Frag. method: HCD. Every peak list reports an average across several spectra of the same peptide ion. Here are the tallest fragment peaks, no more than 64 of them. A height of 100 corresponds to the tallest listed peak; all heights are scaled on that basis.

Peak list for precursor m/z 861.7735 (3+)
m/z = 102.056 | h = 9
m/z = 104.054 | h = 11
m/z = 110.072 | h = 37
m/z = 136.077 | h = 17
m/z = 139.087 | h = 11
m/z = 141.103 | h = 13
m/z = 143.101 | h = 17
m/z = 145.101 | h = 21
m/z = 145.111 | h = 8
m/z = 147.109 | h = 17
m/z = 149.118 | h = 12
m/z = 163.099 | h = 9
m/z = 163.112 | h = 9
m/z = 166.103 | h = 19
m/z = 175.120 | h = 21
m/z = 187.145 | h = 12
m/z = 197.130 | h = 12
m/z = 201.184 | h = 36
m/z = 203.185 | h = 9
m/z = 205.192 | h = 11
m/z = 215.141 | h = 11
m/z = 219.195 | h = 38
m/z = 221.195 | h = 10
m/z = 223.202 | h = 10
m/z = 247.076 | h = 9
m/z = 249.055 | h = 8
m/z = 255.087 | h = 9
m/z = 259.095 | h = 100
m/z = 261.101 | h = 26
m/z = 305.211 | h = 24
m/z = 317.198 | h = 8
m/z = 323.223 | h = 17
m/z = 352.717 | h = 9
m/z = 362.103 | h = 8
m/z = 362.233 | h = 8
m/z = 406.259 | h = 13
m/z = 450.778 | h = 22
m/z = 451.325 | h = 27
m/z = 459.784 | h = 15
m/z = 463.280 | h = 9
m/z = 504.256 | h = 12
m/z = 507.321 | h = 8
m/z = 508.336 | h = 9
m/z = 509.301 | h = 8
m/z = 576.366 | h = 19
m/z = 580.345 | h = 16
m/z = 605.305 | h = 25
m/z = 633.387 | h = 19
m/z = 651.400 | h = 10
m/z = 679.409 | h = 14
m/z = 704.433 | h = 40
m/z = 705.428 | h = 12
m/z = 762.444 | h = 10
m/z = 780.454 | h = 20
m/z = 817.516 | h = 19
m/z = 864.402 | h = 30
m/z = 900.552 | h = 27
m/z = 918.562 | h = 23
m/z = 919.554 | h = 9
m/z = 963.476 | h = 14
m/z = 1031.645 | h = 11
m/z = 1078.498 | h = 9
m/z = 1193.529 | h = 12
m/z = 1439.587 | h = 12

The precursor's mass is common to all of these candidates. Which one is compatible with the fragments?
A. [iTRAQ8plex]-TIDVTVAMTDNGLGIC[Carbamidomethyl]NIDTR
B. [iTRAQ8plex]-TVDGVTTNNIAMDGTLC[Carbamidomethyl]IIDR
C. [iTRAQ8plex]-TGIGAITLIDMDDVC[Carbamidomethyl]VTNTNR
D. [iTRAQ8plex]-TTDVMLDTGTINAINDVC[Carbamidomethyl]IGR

C ([iTRAQ8plex]-TGIGAITLIDMDDVC[Carbamidomethyl]VTNTNR).

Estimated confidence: very strong, 99%
Assigned peaks:
immonium M	104.054
y1	175.120
cleaved tag	305.211
internal-DMD	362.103
b1	406.259
b2	463.280
y4	504.256
b3	576.366
y5	605.305
b4	633.387
b5	704.433
b5 isotope	705.428
b6	817.516
y7	864.402
b7-H2O	900.552
b7	918.562
b7 isotope	919.554
y8	963.476
b8	1031.645
y9	1078.498
y10	1193.529
y12	1439.587